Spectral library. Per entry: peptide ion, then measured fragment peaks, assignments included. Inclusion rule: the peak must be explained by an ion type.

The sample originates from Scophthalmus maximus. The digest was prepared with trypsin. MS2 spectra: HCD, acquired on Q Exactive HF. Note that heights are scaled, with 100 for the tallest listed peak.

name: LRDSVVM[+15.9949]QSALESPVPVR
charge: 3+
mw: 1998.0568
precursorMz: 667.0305
mz: [175.1195, 185.0920, 197.1285, 243.1339, 276.1029, 294.1812, 354.2119, 371.2418, 409.2150, 507.7555, 516.7612, 543.2727, 543.7645, 552.2844, 567.3609, 571.3193, 654.3942, 670.3889, 765.4245, 783.4380, 817.4259, 896.5238, 945.4834, 967.5586, 1014.5150, 1054.5861, 1103.5509, 1182.6569]
abundance: [32, 8, 11, 7, 17, 20, 7, 35, 17, 25, 24, 10, 8, 11, 86, 24, 100, 60, 10, 86, 35, 59, 13, 41, 7, 19, 32, 10]
ion: ["y1", "SP internal", "PV internal", "LE internal", "M[+15.9949]Q internal", "PVP internal", "y3-NH3", "y3", "b7++", "b9-H2O++", "b9++", "b10-H2O++", "b10-NH3++", "b10++", "y5", "b5", "y6", "b6", "y7-H2O", "y7", "b7", "y8", "b8", "y9", "b9-H2O", "y10", "b10", "y11"]
Confidence in the match: probable

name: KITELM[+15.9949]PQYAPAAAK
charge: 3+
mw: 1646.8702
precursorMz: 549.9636
mz: [129.1020, 130.0858, 136.0756, 147.1125, 200.1390, 240.1362, 272.1595, 450.2404, 457.2768, 458.7481, 472.2786, 528.3156, 585.3607, 668.3973, 691.3753, 732.3976, 916.4872]
abundance: [83, 30, 70, 43, 29, 17, 31, 20, 66, 77, 22, 44, 100, 28, 83, 56, 73]
ion: ["y1-H2O", "y1-NH3", "Imm-Y", "y1", "y2-H2O", "APA internal", "y3-NH3", "y9-NH3++", "y5", "y9++", "b4", "y6", "b5", "b6-CH4SO", "y7", "b6", "y9"]
Confidence in the match: secure

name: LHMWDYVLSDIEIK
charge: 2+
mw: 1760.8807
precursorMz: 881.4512
mz: [110.0712, 129.1024, 130.0859, 136.0757, 147.1128, 159.0917, 201.1234, 215.1381, 223.1557, 243.1345, 251.1504, 260.1970, 269.1083, 371.2276, 382.1910, 389.2381, 445.1949, 502.3246, 568.2672, 617.3458, 683.2976, 704.3890, 816.3986, 817.4639, 824.9064, 825.4072, 846.3626, 916.5345, 945.4340, 1058.5032, 1079.5961, 1194.6204, 1260.5741, 1373.6615, 1374.6584, 1380.7054, 1502.7025, 1511.7482]
abundance: [14, 10, 6, 12, 14, 3, 4, 3, 18, 3, 100, 15, 7, 5, 52, 5, 3, 11, 5, 5, 10, 11, 3, 16, 18, 23, 6, 10, 14, 5, 14, 21, 9, 3, 4, 36, 8, 50]
ion: ["Imm-H", "y1-H2O", "y1-NH3", "Imm-Y", "y1", "Imm-W", "LS internal", "IE-CO internal", "a2", "IE internal", "b2", "y2", "HM internal", "y3-H2O", "b3", "y3", "SDIE internal", "y4", "b4", "y5", "b5", "y6", "y13-NH3++", "y7", "y13++", "y13++ isotope", "b6", "y8", "b7", "b8", "y9", "y10", "b10", "b11", "b11 isotope", "y11", "b12", "y12"]
Confidence in the match: secure

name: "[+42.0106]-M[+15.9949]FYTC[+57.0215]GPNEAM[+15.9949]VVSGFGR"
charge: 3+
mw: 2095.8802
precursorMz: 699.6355
mz: [120.0807, 136.0757, 175.1194, 190.0531, 262.1394, 337.1221, 436.2285, 523.2621, 622.3336, 640.3073, 721.3976, 868.4323, 939.4672]
abundance: [61, 67, 33, 100, 15, 23, 16, 50, 45, 15, 26, 24, 15]
ion: ["Imm-F", "Imm-Y", "y1", "b1", "y5++", "b2", "y4", "y5", "y6", "y12++", "y7", "y8", "y9"]
Confidence in the match: secure

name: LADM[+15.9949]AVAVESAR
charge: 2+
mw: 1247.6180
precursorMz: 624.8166
mz: [157.1340, 175.1192, 185.1288, 300.1552, 333.1897, 334.1071, 462.2322, 561.3022, 616.3083, 617.3029, 632.3360, 731.4064, 787.4048, 802.4385, 949.4813, 1064.5052]
abundance: [24, 61, 21, 67, 15, 20, 22, 44, 22, 20, 100, 59, 72, 50, 15, 26]
ion: ["a2", "y1", "b2", "b3", "y3", "ADM[+15.9949] internal", "y4", "y5", "parent-NH3++", "b6", "y6", "y7", "b8", "y8", "y9", "y10"]
Confidence in the match: secure